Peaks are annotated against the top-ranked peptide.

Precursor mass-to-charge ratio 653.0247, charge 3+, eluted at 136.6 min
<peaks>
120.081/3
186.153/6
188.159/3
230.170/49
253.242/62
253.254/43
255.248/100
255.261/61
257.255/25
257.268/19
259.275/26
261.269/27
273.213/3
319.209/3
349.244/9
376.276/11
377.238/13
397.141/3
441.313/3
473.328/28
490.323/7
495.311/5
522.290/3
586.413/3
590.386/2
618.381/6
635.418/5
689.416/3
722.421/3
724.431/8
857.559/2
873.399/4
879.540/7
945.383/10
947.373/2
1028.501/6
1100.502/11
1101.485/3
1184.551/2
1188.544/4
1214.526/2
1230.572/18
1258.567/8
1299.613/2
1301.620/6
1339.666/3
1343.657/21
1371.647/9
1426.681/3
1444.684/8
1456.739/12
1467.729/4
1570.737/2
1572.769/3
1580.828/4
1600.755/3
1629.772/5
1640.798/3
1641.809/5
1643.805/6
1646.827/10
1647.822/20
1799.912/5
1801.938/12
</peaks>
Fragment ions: 376.276 is y1, 473.328 is y2, 586.413 is y3, 857.559 is y6, 1467.729 is y12, 1580.828 is y13, 377.238 is b1, 490.323 is b2, 618.381 is b3, 689.416 is b4, 1100.502 is b8, 1258.567 is b10, 1371.647 is b11, 349.244 is a1, 590.386 is a3, 1230.572 is a10, 1343.657 is a11, 120.081 is imm F, 230.170 is whole tag
Likeliest peptide: (tmt)-FLQAGC(cam)GDGTIIPK(tmt) with a sodium ion in place of a proton (+21.982 Da); the site is not settled
Reliability: highly likely
From protein: ZP domain-containing protein (MGAL_10B092355A, A0A8B6GHH0)
Protein positions: 227-240
Taxon: Mytilus galloprovincialis
Observed mass: 1956.052 Da

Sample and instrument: organism=Mytilus galloprovincialis. The digest was prepared with trypsin. Instrument | LTQ Orbitrap Elite.